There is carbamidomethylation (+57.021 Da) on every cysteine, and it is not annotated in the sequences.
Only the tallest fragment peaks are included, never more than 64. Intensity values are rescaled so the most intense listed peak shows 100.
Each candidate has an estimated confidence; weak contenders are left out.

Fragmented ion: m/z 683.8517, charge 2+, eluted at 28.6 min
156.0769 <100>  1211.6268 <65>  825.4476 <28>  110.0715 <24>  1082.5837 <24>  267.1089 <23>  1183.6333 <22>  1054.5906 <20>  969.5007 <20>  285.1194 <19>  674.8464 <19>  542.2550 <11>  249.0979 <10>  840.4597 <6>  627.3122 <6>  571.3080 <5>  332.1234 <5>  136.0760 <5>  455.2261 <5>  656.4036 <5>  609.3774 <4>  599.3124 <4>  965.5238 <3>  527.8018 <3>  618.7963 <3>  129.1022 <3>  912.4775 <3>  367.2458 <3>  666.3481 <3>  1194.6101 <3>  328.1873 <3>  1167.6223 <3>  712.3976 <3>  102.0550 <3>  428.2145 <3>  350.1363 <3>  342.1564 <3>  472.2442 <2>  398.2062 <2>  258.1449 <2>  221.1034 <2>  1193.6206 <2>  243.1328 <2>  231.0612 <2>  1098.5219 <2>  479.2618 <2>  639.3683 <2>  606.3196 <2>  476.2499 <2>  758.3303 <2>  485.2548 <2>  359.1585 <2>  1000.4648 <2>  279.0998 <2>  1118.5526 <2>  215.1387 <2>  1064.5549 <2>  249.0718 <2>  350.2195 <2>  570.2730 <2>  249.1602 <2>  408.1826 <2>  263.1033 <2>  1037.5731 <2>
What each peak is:
m/z 102.0550: imm(E)
m/z 110.0715: imm(H)
m/z 156.0769: y1
m/z 215.1387: internal LE-CO
m/z 243.1328: internal LE
m/z 258.1449: internal SGL
m/z 267.1089: y2-H2O
m/z 285.1194: y2
m/z 350.2195: b3-NH3
m/z 367.2458: b3
m/z 398.2062: y3
m/z 455.2261: y4
m/z 476.2499: b9-H2O++
m/z 485.2548: b9++
m/z 542.2550: y5
m/z 570.2730: y10-NH3++
m/z 606.3196: b11++
m/z 609.3774: b5
m/z 618.7963: y11-NH3++
m/z 627.3122: y11++
m/z 674.8464: p-H2O++
m/z 758.3303: y7
m/z 825.4476: b7
m/z 912.4775: b8
m/z 969.5007: b9
m/z 1000.4648: y9
m/z 1054.5906: a10
m/z 1082.5837: b10
m/z 1183.6333: a11
m/z 1193.6206: b11-H2O
m/z 1194.6101: b11-NH3
m/z 1211.6268: b11
Peptide: LPRLETDSGLEH
P(correct): 99%
PTMs: none | Precursor neutral mass: 1365.689 Da | Residues the ladder does not order: P2-R3, L4-E5, T6-D7

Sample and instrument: The sample: run type: standard. The data were collected using HCD fragmentation. Material: synthetic peptides.